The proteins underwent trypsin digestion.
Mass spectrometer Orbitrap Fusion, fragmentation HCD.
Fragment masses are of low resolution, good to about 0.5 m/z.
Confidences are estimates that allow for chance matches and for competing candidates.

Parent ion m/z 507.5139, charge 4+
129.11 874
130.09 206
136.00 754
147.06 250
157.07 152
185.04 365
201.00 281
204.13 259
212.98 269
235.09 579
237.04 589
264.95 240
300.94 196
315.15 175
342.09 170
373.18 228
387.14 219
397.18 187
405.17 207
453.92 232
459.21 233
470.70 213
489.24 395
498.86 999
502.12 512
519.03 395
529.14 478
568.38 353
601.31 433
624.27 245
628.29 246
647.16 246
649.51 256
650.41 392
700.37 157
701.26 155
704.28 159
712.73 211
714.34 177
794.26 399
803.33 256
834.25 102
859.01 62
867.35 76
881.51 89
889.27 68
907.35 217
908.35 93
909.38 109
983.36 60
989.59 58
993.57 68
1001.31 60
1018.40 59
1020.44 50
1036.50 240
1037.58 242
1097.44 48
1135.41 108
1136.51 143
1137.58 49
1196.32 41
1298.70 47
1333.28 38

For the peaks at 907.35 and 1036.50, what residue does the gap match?
Here the gap is 129.15, a match for glutamate (E) with its residue mass of 129.04.

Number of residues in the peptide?
18 residues.

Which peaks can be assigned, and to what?
129.11 y_1-H2O; 136.00 immonium Y; 147.06 y_1; 201.00 b_4++; 204.13 y_2; 264.95 b_5++; 387.14 y_4-NH3; 502.12 y_5-NH3; 519.03 y_5 or y_9++; 529.14 b_5; 568.38 y_10++; 628.29 b_6; 647.16 y_6; 700.37 y_12++; 794.26 y_7; 803.33 b_14-H2O++; 889.27 y_8-H2O; 907.35 y_8; 908.35 y_8 iso1; 1018.40 y_9-H2O; 1036.50 y_9; 1135.41 y_10; 1298.70 y_11

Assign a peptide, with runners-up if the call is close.
1. DKVGEVTYVELFKDAEGK (almost certain, 99%)

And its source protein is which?
MGC131089 protein (myef2.L, Q32NK0), residues 151 to 168; number of other genes with the same peptide: 1.

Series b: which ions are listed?
b4, b5 and b6.

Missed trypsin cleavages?
Missed sites: 2, after K2 and K13.